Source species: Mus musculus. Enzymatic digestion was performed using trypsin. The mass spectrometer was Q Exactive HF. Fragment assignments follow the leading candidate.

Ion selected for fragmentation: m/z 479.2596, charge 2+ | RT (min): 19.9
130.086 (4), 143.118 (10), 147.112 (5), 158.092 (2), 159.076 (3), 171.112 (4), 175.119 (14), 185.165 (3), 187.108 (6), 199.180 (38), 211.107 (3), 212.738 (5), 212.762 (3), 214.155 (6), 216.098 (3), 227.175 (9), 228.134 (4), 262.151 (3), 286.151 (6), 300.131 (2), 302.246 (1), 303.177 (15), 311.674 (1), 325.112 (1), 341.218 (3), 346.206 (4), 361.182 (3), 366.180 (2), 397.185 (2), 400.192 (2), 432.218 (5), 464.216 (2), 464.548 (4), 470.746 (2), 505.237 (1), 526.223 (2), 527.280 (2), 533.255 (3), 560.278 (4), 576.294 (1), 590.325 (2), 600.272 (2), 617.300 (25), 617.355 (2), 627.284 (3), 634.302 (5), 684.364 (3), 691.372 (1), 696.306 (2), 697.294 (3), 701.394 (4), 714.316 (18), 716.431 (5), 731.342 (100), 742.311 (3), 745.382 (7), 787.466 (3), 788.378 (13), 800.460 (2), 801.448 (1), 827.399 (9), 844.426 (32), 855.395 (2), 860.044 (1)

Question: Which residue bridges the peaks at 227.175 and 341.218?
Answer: For a gap of 114.043, the match is asparagine (N), with residue mass 114.043.

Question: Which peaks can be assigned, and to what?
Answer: 175.119 (y(1)), 303.177 (y(2)), 432.218 (y(3)), 560.278 (y(4)), 617.300 (y(5)), 731.342 (y(6)), 844.426 (y(7)), 227.175 (b(2)), 341.218 (b(3)), 158.092 (y(1)-NH3), 286.151 (y(2)-NH3), 600.272 (y(5)-NH3), 714.316 (y(6)-NH3), 827.399 (y(7)-NH3), 199.180 (a(2)), 470.746 (p-NH3 2+), 228.134 (internal LN), 300.131 (internal NGQ)

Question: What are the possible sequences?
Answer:
1. ILNGQEQR - 99%

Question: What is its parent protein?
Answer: Structural maintenance of chromosomes flexible hinge domain-containing protein 1 (Smchd1, Q6P5D8), residues 545 to 552.

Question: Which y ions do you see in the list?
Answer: y1, y2, y3, y4, y5, y6 and y7.

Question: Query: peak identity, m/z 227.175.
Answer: Peak m/z 227.175 -> b(2): the first 2 residues (IL), charge 1+.

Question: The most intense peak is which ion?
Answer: m/z 731.342 is identified as y(6), representing the last 6 residues (NGQEQR), charge 1+.